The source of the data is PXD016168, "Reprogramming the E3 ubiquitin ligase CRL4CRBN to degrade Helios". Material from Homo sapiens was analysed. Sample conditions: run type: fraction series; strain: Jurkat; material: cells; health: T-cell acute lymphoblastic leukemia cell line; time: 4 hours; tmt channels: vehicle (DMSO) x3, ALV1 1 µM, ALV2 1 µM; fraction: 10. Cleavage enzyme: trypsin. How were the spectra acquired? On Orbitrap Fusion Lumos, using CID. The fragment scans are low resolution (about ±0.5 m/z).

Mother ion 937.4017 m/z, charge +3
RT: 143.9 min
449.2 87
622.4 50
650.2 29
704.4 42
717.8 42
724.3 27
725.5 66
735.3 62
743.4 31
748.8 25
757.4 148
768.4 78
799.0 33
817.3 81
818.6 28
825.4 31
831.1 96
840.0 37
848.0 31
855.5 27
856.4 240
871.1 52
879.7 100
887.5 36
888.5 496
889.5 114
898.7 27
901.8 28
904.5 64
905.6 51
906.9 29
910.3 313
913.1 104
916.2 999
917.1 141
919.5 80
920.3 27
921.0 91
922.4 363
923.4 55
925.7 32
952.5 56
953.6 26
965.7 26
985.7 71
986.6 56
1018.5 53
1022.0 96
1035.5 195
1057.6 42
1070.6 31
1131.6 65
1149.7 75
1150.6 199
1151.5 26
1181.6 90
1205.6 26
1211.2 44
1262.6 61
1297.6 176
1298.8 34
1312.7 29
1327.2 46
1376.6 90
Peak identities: 449.2 [y3]; 724.3 [y5]; 825.4 [y6]; 922.4 [y7]; 1035.5 [y8]; 1150.6 [y9]; 1297.6 [y10]; 717.8 [y11++]; 1022.0 [y16++]; 768.4 [b4]; 855.5 [b5]; 1018.5 [b6]; 1131.6 [b7]; 1262.6 [b8]; 1376.6 [b9]; 757.4 [b10++]; 831.1 [b11++]; 888.5 [b12++]; 1181.6 [b17++]; 923.4 [y7 M+1]; 1151.5 [y9 M+1]
Possible peptides:
  [+229.1629]-EFM[+15.9949]DSYLMNHFDLPTC[+57.0215]DNC[+57.0215]R: near certain
Modified residues: a TMT 6/10/11-plex tag on the N-terminus, oxidation on M3, carbamidomethylation on C16 and carbamidomethylation on C19; Chemical formula: C116[13C]4H177N30[15N]O39S4; Calculated mass: 2809.1807 Da; Explained intensity: 41%; Backbone bonds with an ion: 13 of 19; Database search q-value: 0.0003; Protein match: DNA repair protein complementing XP-A cells (XPA, P23025); Residues: 111-130; Observed mass: 2809.183 Da